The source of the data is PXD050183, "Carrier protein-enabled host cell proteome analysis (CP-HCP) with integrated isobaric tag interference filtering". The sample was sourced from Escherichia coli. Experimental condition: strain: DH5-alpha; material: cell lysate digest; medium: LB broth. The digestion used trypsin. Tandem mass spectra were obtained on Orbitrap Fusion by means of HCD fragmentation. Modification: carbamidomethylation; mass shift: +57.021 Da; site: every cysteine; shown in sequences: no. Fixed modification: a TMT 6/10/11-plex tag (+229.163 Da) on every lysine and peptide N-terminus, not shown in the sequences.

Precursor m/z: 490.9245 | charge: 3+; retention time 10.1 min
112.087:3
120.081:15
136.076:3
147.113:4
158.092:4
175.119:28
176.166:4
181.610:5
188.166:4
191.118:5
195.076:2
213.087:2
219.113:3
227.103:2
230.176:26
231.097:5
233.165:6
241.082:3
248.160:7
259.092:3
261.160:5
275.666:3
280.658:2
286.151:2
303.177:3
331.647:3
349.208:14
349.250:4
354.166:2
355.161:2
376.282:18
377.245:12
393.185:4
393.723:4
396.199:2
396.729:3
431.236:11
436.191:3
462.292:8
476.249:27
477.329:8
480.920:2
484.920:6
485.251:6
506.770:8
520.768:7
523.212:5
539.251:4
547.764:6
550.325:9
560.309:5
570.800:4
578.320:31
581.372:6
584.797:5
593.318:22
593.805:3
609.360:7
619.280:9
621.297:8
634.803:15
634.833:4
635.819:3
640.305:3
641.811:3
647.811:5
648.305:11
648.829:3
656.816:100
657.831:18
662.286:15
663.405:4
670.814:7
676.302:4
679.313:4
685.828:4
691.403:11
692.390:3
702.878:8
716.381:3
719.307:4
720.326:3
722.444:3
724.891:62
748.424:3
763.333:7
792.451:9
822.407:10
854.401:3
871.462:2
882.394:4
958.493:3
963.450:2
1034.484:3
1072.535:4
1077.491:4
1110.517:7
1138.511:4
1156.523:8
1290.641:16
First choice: FNSLTPEQQR and a sodium ion in place of a proton (+21.982 Da), position not fixed by the fragments - fairly high, 90%
Protein's organism: Escherichia coli
Measured neutral mass: 1469.752 Da
Annotation: 112.09: immonium R-NH3 | 120.08: immonium F | 158.09: y1-NH3 | 175.12: y1 | 286.15: y2-NH3 | 303.18: y2 | 331.65: y5-NH3 2+ | 431.24: y3 | 484.92: precursor-H2O 3+ | 485.25: precursor-NH3 3+ | 539.25: y9-NH3 2+ | 547.76: y9 2+ | 578.32: b3 | 662.29: y5-NH3 | 663.41: a4 | 679.31: y5 | 691.40: b4 | 763.33: y6-NH3 | 792.45: b5 | 963.45: y8-NH3 | 1077.49: y9-NH3